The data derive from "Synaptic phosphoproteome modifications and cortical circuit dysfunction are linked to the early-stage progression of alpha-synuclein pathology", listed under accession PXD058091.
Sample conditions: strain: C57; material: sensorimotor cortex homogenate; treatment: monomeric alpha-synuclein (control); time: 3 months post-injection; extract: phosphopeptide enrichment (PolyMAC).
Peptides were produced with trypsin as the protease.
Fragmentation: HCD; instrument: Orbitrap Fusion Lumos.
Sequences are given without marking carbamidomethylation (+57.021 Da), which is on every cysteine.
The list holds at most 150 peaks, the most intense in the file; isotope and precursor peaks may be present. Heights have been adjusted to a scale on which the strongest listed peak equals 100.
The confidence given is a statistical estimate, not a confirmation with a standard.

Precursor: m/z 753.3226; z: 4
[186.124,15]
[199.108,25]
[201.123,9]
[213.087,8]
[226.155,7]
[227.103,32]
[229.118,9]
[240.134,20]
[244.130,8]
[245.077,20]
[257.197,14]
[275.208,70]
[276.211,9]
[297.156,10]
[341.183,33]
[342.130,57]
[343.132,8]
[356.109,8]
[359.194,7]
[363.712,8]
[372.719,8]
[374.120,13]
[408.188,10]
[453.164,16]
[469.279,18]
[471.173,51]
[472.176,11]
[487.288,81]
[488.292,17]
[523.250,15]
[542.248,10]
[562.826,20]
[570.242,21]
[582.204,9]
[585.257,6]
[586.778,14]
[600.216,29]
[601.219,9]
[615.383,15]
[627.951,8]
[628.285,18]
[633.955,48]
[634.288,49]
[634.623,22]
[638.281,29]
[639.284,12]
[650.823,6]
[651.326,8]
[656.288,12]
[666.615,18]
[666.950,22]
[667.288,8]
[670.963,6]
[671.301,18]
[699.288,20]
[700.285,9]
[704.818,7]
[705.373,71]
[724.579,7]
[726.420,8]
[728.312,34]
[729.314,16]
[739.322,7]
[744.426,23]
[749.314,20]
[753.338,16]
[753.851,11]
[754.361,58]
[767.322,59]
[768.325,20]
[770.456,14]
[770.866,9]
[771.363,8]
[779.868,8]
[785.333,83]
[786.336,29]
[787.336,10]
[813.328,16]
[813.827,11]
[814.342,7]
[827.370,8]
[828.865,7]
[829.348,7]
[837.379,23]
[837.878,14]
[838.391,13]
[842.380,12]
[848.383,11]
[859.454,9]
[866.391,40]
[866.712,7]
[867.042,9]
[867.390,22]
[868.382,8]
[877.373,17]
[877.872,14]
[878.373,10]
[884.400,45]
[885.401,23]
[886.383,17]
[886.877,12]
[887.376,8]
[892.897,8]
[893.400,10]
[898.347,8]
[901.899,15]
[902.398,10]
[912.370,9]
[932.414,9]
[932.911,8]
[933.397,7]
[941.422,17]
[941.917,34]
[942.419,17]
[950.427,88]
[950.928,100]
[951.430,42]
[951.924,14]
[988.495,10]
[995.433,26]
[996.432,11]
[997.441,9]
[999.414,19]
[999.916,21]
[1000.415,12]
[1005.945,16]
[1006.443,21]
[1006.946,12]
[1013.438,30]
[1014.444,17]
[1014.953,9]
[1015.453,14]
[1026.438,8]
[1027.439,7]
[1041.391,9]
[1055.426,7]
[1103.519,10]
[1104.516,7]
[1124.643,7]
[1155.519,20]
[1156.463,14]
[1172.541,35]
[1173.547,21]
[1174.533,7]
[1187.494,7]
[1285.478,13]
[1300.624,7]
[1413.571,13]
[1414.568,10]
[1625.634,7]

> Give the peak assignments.
186.124 (int. GK); 199.108 (int. PE-CO); 201.123 (int. EV-CO); 213.087 (int. PD); 226.155 (int. KP); 227.103 (int. PE); 229.118 (int. EV); 244.130 (int. DK); 245.077 (int. ED); 257.197 (y2-H2O); 275.208 (y2); 276.211 (y2 13C); 297.156 (b3-H2O); 341.183 (int. KPD); 342.130 (int. PED); 343.132 (int. PED 13C); 356.109 (int. EDE-H2O); 363.712 (y6-H2O 2+); 372.719 (y6 2+); 374.120 (int. EDE); 469.279 (y4-H2O); 471.173 (int. PEDE); 472.176 (int. PEDE 13C); 487.288 (y4); 488.292 (y4 13C); 523.250 (b5-H2O); 570.242 (int. PEDEV); 586.778 (y10-H3PO4 2+); 600.216 (int. PEDEE); 601.219 (int. PEDEE 13C); 615.383 (y5); 638.281 (b6-H2O); 639.284 (b6-H2O 13C); 650.823 (y11-H3PO4 2+); 651.326 (y11-H3PO4 2+ 13C); 656.288 (b6); 666.615 (y16 3+); 666.950 (y16 3+ 13C); 667.288 (y16 3+ 13C2); 699.288 (int. PEDEVE); 726.420 (y6-H2O); 728.312 (int. PEDEEK); 729.314 (int. PEDEEK 13C); 744.426 (y6); 767.322 (b7-H2O); 768.325 (b7-H2O 13C); 779.868 (y13-H3PO4 2+); 785.333 (b7); 786.336 (b7 13C); 787.336 (b7 13C2); 828.865 (y13 2+); 837.379 (y14-H3PO4 2+); 837.878 (y14-H3PO4 2+ 13C); 859.454 (y7); 866.391 (b8-H2O); 867.390 (b8-H2O 13C); 877.373 (y14-H2O 2+); 877.872 (y14-H2O 2+ 13C); 878.373 (y14-H2O 2+ 13C2); 884.400 (b8); 885.401 (b8 13C); 901.899 (y15-H3PO4 2+); 902.398 (y15-H3PO4 2+ 13C); 950.427 (y16-H3PO4 2+); 950.928 (y16-H3PO4 2+ 13C); 951.430 (y16-H3PO4 2+ 13C2); 951.924 (y16-H3PO4 2+ 13C3); 988.495 (y8); 995.433 (b9-H2O); 996.432 (b9-H2O 13C); 997.441 (b9-H2O 13C2); 999.414 (y16 2+); 999.916 (y16 2+ 13C); 1000.415 (y16 2+ 13C2); 1013.438 (b9); 1014.444 (b9 13C); 1015.453 (b9 13C2); 1055.426 (y17-NH3 2+); 1103.519 (y9); 1104.516 (y9 13C); 1172.541 (y10-H3PO4); 1173.547 (y10-H3PO4 13C)

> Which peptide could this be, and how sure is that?
EGKPEDEVEPEDEEKS(+79.97)DEDEKPDKK
ID confidence: 0.99
Competing matches: none in contention

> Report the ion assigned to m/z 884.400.
What appears at m/z 884.400 is b8, namely the first 8 residues (EGKPEDEV), charge 1+.

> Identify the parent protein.
Transcription elongation factor A protein-like 3 (Tceal3, Q8R0A5), residues 15 to 39.

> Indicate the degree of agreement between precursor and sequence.
Expected m/z 753.3198; deviation +3.8 ppm.

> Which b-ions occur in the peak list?
b6, b7, b8 and b9.